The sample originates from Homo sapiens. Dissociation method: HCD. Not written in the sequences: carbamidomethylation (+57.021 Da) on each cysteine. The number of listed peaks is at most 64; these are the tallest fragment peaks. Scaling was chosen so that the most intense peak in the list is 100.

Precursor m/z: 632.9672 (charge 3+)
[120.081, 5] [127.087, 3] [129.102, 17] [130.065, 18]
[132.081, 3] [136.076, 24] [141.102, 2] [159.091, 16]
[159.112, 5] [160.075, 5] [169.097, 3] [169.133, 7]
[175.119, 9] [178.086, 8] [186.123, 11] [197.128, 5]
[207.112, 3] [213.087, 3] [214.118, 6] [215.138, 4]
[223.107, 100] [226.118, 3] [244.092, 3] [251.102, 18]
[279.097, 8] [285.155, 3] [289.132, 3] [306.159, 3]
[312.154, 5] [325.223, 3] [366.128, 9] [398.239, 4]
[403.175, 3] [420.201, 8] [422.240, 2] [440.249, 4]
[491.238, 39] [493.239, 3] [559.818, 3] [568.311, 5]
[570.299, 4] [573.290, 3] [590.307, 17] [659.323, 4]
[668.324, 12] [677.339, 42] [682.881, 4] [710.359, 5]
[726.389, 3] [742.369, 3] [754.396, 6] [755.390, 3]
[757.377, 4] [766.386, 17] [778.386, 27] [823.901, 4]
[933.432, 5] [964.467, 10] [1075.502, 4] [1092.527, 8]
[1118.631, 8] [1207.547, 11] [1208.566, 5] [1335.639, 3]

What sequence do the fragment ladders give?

Taking the precursor at m/z 632.9672 with its charge of 3+, we get a neutral mass of 1895.880 Da.

Here is the y series, read from the C-terminus and starting from water plus a proton (19.018):
y1 175.119: +156.101 = R
y2 306.159: +131.040 = M
y3 420.201: +114.042 = N
y4 491.238: +71.037 = A
y5 590.307: +99.069 = V
y6 677.339: +87.032 = S
y7 778.386: +101.047 = T
y8 964.467: +186.081 = W
y9 1092.527: +128.060 = Q
y10 1207.547: +115.020 = D
y11 1335.639: +128.092 = K
Step from the final y ion to the whole peptide (MH+): 561.25 = a stretch that the mass alone does not identify

b ladder (N-terminus first), start = proton (1.007):
b2 251.102: +250.095 = a gap (could be S + Y, in either order)
b3 366.128: +115.026 = D
b(n) 933.432: +567.304 = a stretch that the mass alone does not identify

The complement of y 1335.639 lies 196.13 from b 366.128: a gap (could be P + V, in either order)

What the steps support is [gap 250.095]D[gap 196.13]KDQWTSVANMR; they leave the rest open.

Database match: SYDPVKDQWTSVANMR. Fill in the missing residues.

250.095 = SY (calculated 250.095)
196.13 = PV (calculated 196.121)
Calculated mass 1895.884 Da; observed 1895.880 Da.

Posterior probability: 0.99
Peaks accounted for: 223.11: a2 | 677.34: y6 | 491.24: y4 | 778.39: y7 | 136.08: Imm-Y | 251.10: b2 | 590.31: y5 | 766.39: y13^2 | 159.09: Imm-W | 668.32: y11^2 | 1207.55: y10 | 964.47: y8 | 366.13: b3 | 175.12: y1 | 279.10: int(YD) | 1092.53: y9 | 420.20: y3 | 169.13: int(PV-CO) | 568.31: int(PVKDQ) | 933.43: b8 | 197.13: int(PV) | 312.15: int(DPV) | 1075.50: y9-NH3 | 757.38: y13-H2O^2 | 659.32: y6-H2O | 823.90: y14^2 | 440.25: int(DPVK) | 325.22: int(PVK) | 306.16: y2 | 403.18: y3-NH3 | 244.09: int(DQ) | 285.16: int(VAN) | 289.13: y2-NH3 | 213.09: int(DP) | 1335.64: y11